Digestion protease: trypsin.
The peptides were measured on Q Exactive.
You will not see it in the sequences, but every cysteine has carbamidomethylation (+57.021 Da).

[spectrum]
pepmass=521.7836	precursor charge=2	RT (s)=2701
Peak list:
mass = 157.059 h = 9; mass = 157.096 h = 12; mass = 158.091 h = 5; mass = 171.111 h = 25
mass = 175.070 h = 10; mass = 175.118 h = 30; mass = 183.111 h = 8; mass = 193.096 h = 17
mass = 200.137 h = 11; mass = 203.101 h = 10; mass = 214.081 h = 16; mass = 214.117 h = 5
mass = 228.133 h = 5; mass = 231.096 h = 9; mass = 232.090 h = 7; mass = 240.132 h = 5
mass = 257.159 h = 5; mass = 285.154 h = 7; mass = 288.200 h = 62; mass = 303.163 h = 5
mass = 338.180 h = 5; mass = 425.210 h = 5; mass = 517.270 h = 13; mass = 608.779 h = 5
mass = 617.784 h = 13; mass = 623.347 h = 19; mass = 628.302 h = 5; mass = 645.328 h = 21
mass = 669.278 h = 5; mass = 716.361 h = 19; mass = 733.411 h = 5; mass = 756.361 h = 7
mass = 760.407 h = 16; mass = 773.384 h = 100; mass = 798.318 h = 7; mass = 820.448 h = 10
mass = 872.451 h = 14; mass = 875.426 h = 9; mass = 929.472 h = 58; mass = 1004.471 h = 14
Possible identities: {"IGVGAQNDIR": "confident"}
PTMs: none; Theoretical neutral mass: 1041.5567 Da; Backbone bonds with an ion: 8 of 9; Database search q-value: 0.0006
Labelled peaks: 157.096 = internal GV, 158.091 = y1-NH3, 171.111 = b2, 175.118 = y1, 214.117 = internal GVG, 228.133 = internal VGA, 285.154 = internal GVGA, 288.200 = y2, 517.270 = y4, 628.302 = y5-NH3, 645.328 = y5, 716.361 = y6, 756.361 = y7-NH3, 773.384 = y7, 872.451 = y8, 929.472 = y9